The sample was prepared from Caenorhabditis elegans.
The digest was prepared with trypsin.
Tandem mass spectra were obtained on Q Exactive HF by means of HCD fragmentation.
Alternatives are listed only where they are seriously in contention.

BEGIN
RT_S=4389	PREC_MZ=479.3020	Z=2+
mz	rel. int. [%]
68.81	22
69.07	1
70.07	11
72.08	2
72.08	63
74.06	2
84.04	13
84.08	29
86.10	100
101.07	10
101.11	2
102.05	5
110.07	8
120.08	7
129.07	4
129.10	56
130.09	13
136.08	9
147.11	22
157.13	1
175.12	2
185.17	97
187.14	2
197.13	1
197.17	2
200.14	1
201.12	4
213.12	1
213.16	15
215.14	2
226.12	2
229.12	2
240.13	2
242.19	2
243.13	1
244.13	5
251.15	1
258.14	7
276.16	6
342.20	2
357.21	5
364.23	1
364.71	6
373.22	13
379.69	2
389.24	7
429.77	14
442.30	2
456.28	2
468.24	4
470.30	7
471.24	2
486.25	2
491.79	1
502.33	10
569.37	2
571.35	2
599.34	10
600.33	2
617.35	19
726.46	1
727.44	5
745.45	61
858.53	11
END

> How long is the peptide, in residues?
It has 8 residues.

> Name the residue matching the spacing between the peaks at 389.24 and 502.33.
Subtraction gives 113.09, which matches the residue mass of leucine or isoleucine (L/I) (113.08).

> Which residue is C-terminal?
Lysine, symbol K.

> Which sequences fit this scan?
VIKDILEK
Confidence: 99%

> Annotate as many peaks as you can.
y1	147.11
y2	276.16
y3	389.24
y4	502.33
y5	617.35
y6	745.45
y6²⁺	373.22
y7	858.53
y7²⁺	429.77
b2	213.16
b4	456.28
b5	569.37
y1-H2O	129.10
y1-NH3	130.09
y2-H2O	258.14
y5-H2O	599.34
y5-NH3	600.33
y6-H2O	727.44
y6-NH3²⁺	364.71
a2	185.17
precursor-H2O²⁺	470.30
int(DI-CO)	201.12
int(DI)	229.12
int(IK)	242.19
int(KD)	244.13
int(DIL)	342.20
int(IKD)	357.21
int(DILE)	471.24
V immonium	72.08
E-H2O immonium	84.04
K-NH3 immonium	84.08
L/I immonium	86.10
K immonium	101.11
E immonium	102.05

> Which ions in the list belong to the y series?
y1, y2, y3, y4, y5, y6 and y7.

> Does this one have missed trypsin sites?
Uncut after K3; total 1.